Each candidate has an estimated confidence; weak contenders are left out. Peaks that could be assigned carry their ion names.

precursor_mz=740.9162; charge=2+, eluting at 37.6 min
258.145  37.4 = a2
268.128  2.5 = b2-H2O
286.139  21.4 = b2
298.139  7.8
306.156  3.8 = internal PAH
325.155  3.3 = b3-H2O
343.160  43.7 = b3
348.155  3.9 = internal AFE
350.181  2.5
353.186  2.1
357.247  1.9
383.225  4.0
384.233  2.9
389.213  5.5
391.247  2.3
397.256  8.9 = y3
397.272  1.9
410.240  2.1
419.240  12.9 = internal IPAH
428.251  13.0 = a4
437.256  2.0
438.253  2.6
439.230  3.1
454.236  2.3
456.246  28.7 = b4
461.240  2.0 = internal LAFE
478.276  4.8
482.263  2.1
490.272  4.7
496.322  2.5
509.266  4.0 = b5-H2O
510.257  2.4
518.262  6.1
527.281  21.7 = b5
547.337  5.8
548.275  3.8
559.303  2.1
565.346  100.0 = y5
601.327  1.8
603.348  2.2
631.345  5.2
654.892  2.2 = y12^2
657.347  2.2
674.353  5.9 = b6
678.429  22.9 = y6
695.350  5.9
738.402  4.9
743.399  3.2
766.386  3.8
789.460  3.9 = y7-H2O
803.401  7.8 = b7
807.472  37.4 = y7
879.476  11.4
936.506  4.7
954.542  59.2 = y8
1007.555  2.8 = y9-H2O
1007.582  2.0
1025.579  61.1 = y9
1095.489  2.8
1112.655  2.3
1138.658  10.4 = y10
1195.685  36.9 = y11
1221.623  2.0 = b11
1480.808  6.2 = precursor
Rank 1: (+57.02)-DLGLAFEIPAHIK
Est. probability: 0.50
Close rivals: D(+57.02)LGLAFEIPAHIK (prob. 0.40)
The doubt is over which residue is modified.
Neutral mass: 1479.818 Da

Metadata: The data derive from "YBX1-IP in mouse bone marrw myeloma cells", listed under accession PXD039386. This sample is of Mus musculus origin. Proteins interacting with YBX1 were immunoprecipitated from total lysate of mouse bone marrow myeloma cells using a YBX1 antibody and identified by mass spectrometry. Recorded for this sample: material: bone marrow myeloma cells; treatment: immunoprecipitation with anti-YBX1 antibody; extract: YBX1 immunoprecipitate, in-gel trypsin digest. Proteins were proteolysed with trypsin. MS2 spectra: CID, acquired on Q Exactive HF.